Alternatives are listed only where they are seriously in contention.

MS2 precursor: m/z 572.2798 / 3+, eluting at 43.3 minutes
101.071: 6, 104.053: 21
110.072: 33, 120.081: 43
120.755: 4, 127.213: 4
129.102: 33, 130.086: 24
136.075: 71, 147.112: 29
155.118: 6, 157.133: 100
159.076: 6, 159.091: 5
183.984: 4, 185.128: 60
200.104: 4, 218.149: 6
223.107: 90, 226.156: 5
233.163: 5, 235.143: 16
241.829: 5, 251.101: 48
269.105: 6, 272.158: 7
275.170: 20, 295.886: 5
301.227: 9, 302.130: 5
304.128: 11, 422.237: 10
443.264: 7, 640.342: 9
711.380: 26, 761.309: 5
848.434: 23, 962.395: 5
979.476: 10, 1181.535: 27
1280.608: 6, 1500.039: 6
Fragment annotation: M immonium (104.053); H immonium (110.072); F immonium (120.081); y1-H2O (129.102); y1-NH3 (130.086); Y immonium (136.075); y1 (147.112); a2 (157.133); int AS (159.076); b2 (185.128); y2 (218.149); int SY-CO (223.107); int SY (251.101); int MH (269.105); b3 (272.158); y3 (275.170); y4 (422.237); y6 (640.342); y7 (711.380); y8 (848.434); y9 (979.476); y11 (1181.535); y12 (1280.608)
Match: LASYVSDMHAAFFGAK
Confidence: secure
Modifications: none; Calculated monoisotopic mass: 1713.8185 Da; Error: -0.5 ppm; Backbone bonds with an ion: 12 of 15; Source protein: Uncharacterized protein (PCOR1329_LOCUS57046, A0ABN9VDH7); Observed mass: 1713.818 Da; Order taken from the database: L1-A2, S6-D7, A11-F12

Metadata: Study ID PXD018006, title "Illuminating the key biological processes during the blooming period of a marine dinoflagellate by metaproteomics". The analysed material came from Prorocentrum donghaiense. Experimental condition: material: cells (field phytoplankton); setting: coastal sea, dinoflagellate bloom area; extract: tryptic peptides, high-pH reversed-phase fraction. Digestion: trypsin. These are HCD spectra acquired on Q Exactive HF.